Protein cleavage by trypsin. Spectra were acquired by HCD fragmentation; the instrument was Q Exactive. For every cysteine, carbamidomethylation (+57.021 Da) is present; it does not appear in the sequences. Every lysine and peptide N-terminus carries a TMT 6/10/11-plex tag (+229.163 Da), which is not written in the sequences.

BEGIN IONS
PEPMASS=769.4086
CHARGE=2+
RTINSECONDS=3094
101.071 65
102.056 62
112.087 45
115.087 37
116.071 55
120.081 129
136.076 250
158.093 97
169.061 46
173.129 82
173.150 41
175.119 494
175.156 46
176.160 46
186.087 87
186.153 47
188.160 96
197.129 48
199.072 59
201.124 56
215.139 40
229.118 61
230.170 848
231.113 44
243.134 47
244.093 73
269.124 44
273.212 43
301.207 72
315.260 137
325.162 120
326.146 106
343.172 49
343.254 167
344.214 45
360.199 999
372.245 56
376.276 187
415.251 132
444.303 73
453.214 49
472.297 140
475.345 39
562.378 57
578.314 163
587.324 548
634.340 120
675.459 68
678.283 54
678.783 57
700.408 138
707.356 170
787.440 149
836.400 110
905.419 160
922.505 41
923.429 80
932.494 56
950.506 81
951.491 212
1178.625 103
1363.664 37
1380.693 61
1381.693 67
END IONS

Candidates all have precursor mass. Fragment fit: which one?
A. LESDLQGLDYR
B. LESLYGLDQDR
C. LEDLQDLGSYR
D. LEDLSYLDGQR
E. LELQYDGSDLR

D (LEDLSYLDGQR).

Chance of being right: 0.99
Peak identities: Q immonium (101.07), E immonium (102.06), R-NH3 immonium (112.09), Y immonium (136.08), y1-NH3 (158.09), LS-CO internal (173.13), y1 (175.12), GQ internal (186.09), LS internal (201.12), DL internal (229.12), whole tag (230.17), a1 (315.26), y3-NH3 (343.17), b1 (343.25), y3 (360.20), a2 (444.30), b2 (472.30), b3 (587.32), b4 (700.41), b5 (787.44), a6 (922.51), b6-H2O (932.49), b6 (950.51), y8 (951.49), b8 (1178.63)